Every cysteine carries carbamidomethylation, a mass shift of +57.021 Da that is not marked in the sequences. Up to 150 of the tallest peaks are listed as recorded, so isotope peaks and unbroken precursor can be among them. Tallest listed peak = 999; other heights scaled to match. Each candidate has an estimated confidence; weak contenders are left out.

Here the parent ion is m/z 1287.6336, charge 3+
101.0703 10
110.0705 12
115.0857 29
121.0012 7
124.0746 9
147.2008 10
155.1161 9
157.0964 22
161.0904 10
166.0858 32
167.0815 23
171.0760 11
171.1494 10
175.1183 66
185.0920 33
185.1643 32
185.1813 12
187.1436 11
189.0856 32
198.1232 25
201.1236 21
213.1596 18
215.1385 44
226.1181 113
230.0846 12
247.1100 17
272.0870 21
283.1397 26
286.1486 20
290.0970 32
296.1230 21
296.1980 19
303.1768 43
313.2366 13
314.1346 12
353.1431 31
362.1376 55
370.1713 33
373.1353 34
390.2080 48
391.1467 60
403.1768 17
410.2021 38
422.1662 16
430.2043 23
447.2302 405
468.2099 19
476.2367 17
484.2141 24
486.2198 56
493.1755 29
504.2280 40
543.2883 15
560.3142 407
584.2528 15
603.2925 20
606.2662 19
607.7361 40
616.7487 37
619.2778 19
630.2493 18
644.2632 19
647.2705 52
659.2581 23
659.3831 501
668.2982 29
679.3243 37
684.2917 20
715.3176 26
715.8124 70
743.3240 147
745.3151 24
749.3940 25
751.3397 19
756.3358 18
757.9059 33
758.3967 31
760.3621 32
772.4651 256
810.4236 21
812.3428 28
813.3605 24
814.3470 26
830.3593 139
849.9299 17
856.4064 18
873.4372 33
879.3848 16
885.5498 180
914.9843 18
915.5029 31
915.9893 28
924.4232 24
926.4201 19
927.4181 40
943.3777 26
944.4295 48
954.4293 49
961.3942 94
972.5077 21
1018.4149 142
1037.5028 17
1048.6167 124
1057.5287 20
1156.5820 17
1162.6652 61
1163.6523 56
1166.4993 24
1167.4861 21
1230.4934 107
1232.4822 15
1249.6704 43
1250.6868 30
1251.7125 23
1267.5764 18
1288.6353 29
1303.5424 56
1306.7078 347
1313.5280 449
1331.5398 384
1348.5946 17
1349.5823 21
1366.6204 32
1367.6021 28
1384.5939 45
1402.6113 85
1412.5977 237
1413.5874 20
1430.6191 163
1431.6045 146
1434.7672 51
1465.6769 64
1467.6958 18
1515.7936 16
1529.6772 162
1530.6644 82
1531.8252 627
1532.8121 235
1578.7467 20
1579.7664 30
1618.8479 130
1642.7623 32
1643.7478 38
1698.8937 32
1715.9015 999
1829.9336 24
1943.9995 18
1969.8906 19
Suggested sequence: VM[+15.9949]DMLHSMGPDTVVITSSDLPSPQGSNYLIVLGSQR [0.90]; VMDM[+15.9949]LHSMGPDTVVITSSDLPSPQGSNYLIVLGSQR [0.05]
Molecular formula: C165H270N44O56S3; Calculated monoisotopic mass: 3859.8794 Da; Precursor error: -0.1 ppm; Backbone bonds with an ion: 29 of 35; Observed mass: 3859.879 Da
Annotated peaks, taking the likeliest candidate: 101.0703 imm(Q), 110.0705 imm(H), 157.0964 int PS-CO, 161.0904 int TS-CO, 167.0815 int PS-H2O, 171.0760 int TS-H2O, 175.1183 y1, 185.0920 int PS, 185.1643 int VI-CO, 187.1436 int IT-CO, 189.0856 int TS, 198.1232 int PQ-CO, 201.1236 int TV, 213.1596 int VI, 215.1385 int IT, 226.1181 int PQ, 247.1100 b2, 272.0870 int SSD-H2O, 283.1397 int PQG, 286.1486 y2-NH3, 290.0970 int SSD, 296.1230 int PDT-H2O, 303.1768 y2, 314.1346 int PDT, 362.1376 b3, 370.1713 int SPQG, 390.2080 y3, 391.1467 int TSSD, 410.2021 int PSPQ, 422.1662 int GSNY, 430.2043 y4-NH3, 447.2302 y4, 484.2141 int PQGSN, 493.1755 b4, 543.2883 y5-NH3, 560.3142 y5, 606.2662 b5, 659.3831 y6, 679.3243 b6-CH4SO, 715.8124 b13++, 743.3240 b6, 756.3358 b14-H2O++, 757.9059 y14-NH3++, 772.4651 y7, 812.3428 b7-H2O, 830.3593 b7, 885.5498 y8, 943.3777 b8-H2O, 961.3942 b8, 972.5077 y18++, 1018.4149 b9, 1048.6167 y9, 1162.6652 y10, 1166.4993 b11-CH4SO, 1230.4934 b11, 1303.5424 a12, 1306.7078 y12, 1313.5280 b12-H2O, 1331.5398 b12, 1402.6113 a13, 1412.5977 b13-H2O, 1430.6191 b13, 1434.7672 y13, 1465.6769 b14-CH4SO, 1529.6772 b14, 1531.8252 y14, 1618.8479 y15, 1642.7623 b15, 1698.8937 y16-NH3, 1715.9015 y16, 1943.9995 y18

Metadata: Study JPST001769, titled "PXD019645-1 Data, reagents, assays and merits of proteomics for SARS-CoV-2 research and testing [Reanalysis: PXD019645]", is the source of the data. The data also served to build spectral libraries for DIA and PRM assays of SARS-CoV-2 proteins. Peptides were generated by digestion with trypsin. The data come from Orbitrap Fusion Lumos.